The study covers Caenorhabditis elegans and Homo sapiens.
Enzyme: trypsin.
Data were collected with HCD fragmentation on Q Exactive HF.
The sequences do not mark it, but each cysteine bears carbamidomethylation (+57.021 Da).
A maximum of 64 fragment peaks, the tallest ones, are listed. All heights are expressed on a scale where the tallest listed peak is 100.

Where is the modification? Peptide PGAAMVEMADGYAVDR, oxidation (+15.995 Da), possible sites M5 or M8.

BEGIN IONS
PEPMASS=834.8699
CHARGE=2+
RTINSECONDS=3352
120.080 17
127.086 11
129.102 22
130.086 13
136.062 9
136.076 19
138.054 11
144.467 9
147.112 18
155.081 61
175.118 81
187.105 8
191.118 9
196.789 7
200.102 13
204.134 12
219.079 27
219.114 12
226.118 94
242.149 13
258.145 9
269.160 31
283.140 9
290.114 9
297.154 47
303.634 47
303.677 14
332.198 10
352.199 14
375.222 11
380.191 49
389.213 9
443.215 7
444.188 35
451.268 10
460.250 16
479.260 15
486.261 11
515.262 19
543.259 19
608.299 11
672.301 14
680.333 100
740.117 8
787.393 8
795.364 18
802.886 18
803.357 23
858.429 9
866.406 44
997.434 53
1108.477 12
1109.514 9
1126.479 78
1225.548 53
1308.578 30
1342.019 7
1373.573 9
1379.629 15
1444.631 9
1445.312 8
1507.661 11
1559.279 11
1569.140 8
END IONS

The evidence from y9 at 997.434, y10 at 1126.479 and y11 at 1225.548 fits M5 and not M8. PGAAM(ox)VEMADGYAVDR, modified at M5.

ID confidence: firm
Annotated peaks: 127.086 (a2) | 136.076 (imm Y) | 155.081 (b2) | 175.118 (y1) | 200.102 (int(GAA)) | 219.079 (int(AM(ox))) | 226.118 (b3) | 269.160 (a4) | 290.114 (int(AAM(ox))) | 297.154 (b4) | 380.191 (b5-CH4SO) | 389.213 (y3) | 444.188 (b5) | 460.250 (y4) | 479.260 (b6-CH4SO) | 515.262 (a6) | 543.259 (b6) | 608.299 (b7-CH4SO) | 672.301 (b7) | 680.333 (y6) | 795.364 (y7) | 866.406 (y8) | 997.434 (y9) | 1108.477 (y10-H2O) | 1126.479 (y10) | 1225.548 (y11) | 1308.578 (y12-CH4SO) | 1379.629 (y13-CH4SO)